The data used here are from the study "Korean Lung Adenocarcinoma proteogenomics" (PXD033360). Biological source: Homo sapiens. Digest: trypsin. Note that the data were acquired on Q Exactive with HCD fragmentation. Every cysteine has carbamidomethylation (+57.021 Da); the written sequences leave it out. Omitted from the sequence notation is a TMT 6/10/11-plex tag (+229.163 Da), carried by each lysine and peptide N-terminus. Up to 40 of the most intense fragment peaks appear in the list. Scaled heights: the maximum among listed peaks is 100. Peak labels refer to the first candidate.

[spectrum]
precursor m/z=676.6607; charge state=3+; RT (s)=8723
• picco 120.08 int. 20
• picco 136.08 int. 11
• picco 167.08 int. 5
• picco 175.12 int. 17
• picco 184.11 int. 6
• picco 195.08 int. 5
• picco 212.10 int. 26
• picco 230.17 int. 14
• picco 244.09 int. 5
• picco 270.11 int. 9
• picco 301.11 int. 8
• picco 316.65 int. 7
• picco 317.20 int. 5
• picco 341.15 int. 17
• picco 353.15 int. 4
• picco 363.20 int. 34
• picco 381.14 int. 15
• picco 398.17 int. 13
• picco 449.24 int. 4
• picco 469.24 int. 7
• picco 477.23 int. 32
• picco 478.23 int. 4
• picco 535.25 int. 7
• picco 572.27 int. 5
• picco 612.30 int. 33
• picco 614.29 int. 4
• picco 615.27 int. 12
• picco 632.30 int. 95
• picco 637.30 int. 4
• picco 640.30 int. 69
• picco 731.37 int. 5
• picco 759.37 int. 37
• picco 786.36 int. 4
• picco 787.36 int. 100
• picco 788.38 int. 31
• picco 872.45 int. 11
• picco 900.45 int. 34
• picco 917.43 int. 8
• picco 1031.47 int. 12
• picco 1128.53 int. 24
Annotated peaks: y1 +R (175.12); y3 +ST (363.20); y4 +D (478.23); y5 +G (535.25); y6 +P (632.30); y6++ (316.65); y7 +V (731.37); y9 +EG (917.43); y10 +N (1031.47); y11 +P (1128.53); b1 +S (317.20); b2 +C (477.23); b3 +Y (640.30); b4 +F (787.36); b5 +I (900.45); y6-H2O (614.29); y6-NH3 (615.27); a2 (449.24); a3 (612.30); a4 (759.37); a5 (872.45); int PN-CO (184.11); int PN (212.10); int NE (244.09); int PGD (270.11); int NEG (301.11); int PNE (341.15); int PNEG (398.17); imm(F) (120.08); imm(Y) (136.08); intact tag (230.17)
First choice: SCYFIPNEGVPGDSTR
Confidence: 99%
Modifications: only the fixed ones
Calculated monoisotopic mass: 2026.9621 Da
Mass error: -0.9 ppm
Intensity explained: 89%
Bond coverage: 13 of 15
Protein match: Beta-microseminoprotein (MSMB, P08118)
Residues: 21-36
Precursor neutral mass: 2026.960 Da
Stretches of unproven order: E8-G9, S14-T15